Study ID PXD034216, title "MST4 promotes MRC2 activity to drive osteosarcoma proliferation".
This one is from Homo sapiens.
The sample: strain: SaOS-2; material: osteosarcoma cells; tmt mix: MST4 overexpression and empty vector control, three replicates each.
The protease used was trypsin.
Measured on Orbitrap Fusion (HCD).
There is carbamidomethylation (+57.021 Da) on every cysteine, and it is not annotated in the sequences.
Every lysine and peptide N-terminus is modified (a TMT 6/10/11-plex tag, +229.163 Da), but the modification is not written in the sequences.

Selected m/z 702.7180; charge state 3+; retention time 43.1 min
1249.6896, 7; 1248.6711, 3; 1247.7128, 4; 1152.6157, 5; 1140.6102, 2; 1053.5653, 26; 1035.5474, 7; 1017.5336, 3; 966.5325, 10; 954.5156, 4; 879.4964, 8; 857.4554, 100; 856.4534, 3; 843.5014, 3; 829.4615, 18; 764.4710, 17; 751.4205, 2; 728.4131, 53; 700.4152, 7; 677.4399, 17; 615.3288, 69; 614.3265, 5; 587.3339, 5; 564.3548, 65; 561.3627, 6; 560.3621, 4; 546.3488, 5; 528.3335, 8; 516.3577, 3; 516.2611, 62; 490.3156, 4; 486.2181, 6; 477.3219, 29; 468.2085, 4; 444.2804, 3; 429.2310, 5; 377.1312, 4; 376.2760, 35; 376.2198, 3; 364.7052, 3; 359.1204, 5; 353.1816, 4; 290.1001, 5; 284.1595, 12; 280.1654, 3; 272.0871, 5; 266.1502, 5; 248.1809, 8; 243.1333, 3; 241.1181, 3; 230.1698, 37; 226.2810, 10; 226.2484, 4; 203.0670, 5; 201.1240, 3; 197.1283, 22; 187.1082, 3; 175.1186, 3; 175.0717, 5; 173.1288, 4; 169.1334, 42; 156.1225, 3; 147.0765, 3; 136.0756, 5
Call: GGGDVLEPVSSDSLSTK
Match probability: 99%
PTMs: only the fixed ones
Molecular formula: C84[13C]8H154N20[15N]2O33
Monoisotopic mass: 2105.1258 Da
Error: +3.0 ppm
Explained intensity: 85%
Protein match: WD repeat-containing protein 44 (WDR44, Q5JSH3)
Organism: Homo sapiens
Order taken from the database: G1-D4, V9-S10
Fragment ions: 147.0765 (internal SS-CO), 169.1334 (internal PV-CO), 173.1288 (internal SL-CO), 175.0717 (internal SS), 187.1082 (internal VS), 197.1283 (internal PV), 201.1240 (internal SL), 203.0670 (internal SD), 230.1698 (whole tag), 243.1333 (internal LE), 266.1502 (internal PVS-H2O), 272.0871 (internal SSD-H2O), 284.1595 (internal PVS), 290.1001 (internal SSD), 376.2760 (y1), 377.1312 (internal SSDS), 477.3219 (y2), 486.2181 (internal PVSSD), 516.2611 (b4), 546.3488 (y3-H2O), 564.3548 (y3), 587.3339 (a5), 615.3288 (b5), 677.4399 (y4), 700.4152 (a6), 728.4131 (b6), 764.4710 (y5), 829.4615 (a7), 857.4554 (b7), 879.4964 (y6), 954.5156 (b8), 966.5325 (y7), 1053.5653 (p++), 1140.6102 (b10), 1249.6896 (y10)